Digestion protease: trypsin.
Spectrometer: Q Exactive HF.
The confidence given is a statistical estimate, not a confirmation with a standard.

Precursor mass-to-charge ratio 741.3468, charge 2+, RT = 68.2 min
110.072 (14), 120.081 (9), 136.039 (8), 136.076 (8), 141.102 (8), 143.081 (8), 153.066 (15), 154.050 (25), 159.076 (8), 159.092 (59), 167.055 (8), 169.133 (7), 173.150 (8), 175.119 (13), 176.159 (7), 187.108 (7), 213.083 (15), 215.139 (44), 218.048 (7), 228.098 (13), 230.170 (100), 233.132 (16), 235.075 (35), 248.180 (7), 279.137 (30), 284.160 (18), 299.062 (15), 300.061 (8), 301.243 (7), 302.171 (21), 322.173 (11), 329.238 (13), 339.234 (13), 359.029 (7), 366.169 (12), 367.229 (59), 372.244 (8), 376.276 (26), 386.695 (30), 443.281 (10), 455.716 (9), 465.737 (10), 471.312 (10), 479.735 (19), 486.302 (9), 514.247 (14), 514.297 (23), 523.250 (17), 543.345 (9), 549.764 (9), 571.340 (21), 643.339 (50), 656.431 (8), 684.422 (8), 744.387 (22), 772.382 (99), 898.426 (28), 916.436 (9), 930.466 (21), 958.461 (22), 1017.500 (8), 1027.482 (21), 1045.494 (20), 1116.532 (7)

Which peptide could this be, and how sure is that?
1) (+229.16)-HFEEWSASM(+15.99)L: 99%

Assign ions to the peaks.
279.137,y2+
366.169,y3+
367.229,b1+
514.297,b2+
643.339,b3+
772.382,b4+
958.461,b5+
479.735,b5++
1045.494,b6+
523.250,b6++
1116.532,b7+
215.139,y2-CH4SO+
302.171,y3-CH4SO+
1027.482,b6-H2O+
514.247,b6-H2O++
549.764,b7-H2O++
339.234,a1+
486.302,a2+
744.387,a4+
930.466,a5+
1017.500,a6+
159.076,int. SA
235.075,int. SM(+15.99)
110.072,immonium H
120.081,immonium F
159.092,immonium W
230.170,whole tag

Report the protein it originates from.
Cytochrome c oxidase subunit 2 (MT-CO2, P48660), residues 218 to 227; it is shared, with other genes numbering 1.

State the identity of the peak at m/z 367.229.
The peak at m/z 367.229 is the ion b1+, which here means the first residue (H), charge 1+.

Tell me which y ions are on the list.
y2 and y3.

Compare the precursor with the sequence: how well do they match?
The calculated m/z is 741.3503, so the error is -4.7 ppm.